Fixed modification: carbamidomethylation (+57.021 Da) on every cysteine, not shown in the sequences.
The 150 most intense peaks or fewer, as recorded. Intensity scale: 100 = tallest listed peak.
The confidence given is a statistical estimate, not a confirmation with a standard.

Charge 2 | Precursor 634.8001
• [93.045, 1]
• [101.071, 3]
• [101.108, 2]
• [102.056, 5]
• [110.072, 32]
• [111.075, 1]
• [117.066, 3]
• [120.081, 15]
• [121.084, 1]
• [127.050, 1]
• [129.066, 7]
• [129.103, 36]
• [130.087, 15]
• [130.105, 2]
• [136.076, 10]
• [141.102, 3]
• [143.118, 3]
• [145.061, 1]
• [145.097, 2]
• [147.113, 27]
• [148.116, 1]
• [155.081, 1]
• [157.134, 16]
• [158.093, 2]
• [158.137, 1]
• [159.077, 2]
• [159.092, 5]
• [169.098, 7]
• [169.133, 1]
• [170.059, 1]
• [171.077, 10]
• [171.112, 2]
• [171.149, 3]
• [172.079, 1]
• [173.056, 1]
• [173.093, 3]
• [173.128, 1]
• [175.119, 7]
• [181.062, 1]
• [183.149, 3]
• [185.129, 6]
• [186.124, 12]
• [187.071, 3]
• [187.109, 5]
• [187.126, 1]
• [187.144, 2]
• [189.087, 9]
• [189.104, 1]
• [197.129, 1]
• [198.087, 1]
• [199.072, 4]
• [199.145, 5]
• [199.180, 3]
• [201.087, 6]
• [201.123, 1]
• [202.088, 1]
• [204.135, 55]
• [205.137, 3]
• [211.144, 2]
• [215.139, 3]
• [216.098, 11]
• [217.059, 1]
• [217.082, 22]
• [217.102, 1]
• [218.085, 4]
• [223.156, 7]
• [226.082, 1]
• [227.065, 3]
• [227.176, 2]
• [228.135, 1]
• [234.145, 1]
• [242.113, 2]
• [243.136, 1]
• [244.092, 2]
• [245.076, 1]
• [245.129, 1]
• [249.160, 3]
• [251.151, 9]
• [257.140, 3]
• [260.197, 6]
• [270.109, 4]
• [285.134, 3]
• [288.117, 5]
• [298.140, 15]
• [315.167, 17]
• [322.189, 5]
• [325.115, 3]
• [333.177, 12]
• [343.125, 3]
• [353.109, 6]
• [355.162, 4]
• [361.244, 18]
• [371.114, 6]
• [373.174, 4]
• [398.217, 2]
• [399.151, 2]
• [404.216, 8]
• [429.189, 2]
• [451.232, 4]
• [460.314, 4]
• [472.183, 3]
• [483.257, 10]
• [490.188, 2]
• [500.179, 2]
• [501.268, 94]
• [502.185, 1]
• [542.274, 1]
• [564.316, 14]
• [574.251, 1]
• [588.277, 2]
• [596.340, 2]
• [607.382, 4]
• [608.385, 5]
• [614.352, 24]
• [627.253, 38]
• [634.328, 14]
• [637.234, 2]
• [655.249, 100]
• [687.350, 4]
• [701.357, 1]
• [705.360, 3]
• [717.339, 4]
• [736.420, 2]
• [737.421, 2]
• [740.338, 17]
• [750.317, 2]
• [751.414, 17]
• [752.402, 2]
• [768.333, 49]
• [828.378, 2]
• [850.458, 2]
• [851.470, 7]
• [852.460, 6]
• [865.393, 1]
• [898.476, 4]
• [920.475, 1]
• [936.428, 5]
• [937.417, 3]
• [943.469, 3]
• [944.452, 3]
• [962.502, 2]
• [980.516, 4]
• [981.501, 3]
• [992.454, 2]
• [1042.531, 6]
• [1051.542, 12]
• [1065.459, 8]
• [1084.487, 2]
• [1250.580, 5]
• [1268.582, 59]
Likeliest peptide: [Gln->pyro-Glu]-QDGSFHIPAEGK
Certainty: high
Precursor error: +1.8 ppm | Matched intensity: 65% | Backbone bonds with an ion: 9 of 11 | Source protein: 60S ribosomal protein L7 (SMACR_02108, A0A8S8ZG88) | Taxon: Sordaria macrospora | Observed mass: 1267.586 Da | Residues the ladder does not order: Q1-D2, G3-S4
Explained peaks:
101.07  imm(Q)
101.11  imm(K)
102.06  imm(E)
110.07  imm(H)
111.08  imm(H) iso1
117.07  int(GS-CO)
120.08  imm(F)
121.08  imm(F) iso1
127.05  int(GS-H2O)
129.10  y1-H2O
130.09  y1-NH3
130.11  y1-H2O iso1
141.10  int(PA-CO)
145.06  int(GS)
147.11  y1
148.12  y1 iso1
159.08  int(EG-CO)
169.10  int(PA)
173.06  int(DG)
173.09  int(AE-CO)
183.15  int(IP-CO)
186.12  y2-H2O
187.07  int(EG)
187.11  y2-NH3
187.13  y2-H2O iso1
199.07  a2
201.09  int(AE)
202.09  int(AE) iso1
204.14  y2
205.14  y2 iso1
211.14  int(IP)
223.16  int(HI-CO)
227.07  b2
251.15  int(HI)
257.14  int(FH-CO)
285.13  int(FH)
298.14  int(PAE)
315.17  y3-H2O
333.18  y3
343.13  a4
353.11  b4-H2O
355.16  int(PAEG)
371.11  b4
398.22  int(FHI)
404.22  y4
429.19  int(GSFH)
483.26  y5-H2O
500.18  b5-H2O
501.27  y5
596.34  y6-H2O
614.35  y6
627.25  a6
637.23  b6-H2O
655.25  b6
740.34  a7
750.32  b7-H2O
751.41  y7
768.33  b7
865.39  b8
898.48  y8
936.43  b9
1042.53  y10
1065.46  b10

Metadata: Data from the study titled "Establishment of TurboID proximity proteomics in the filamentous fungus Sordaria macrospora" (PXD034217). Sample species: Sordaria macrospora. The sample: material: mycelium; medium: Sordaria Westergaard's medium with 50 nM biotin and 40 mg/L arginine; time: 4 days growth; treatment: biotin boost 10 µM, 30 min; extract: biotin affinity purification (Strep-Tactin). The digesting enzyme was trypsin. Tandem mass spectra were obtained on Q Exactive HF. Peaks come from MaxQuant's processed lists, in which most multiply charged fragments are given as 1+.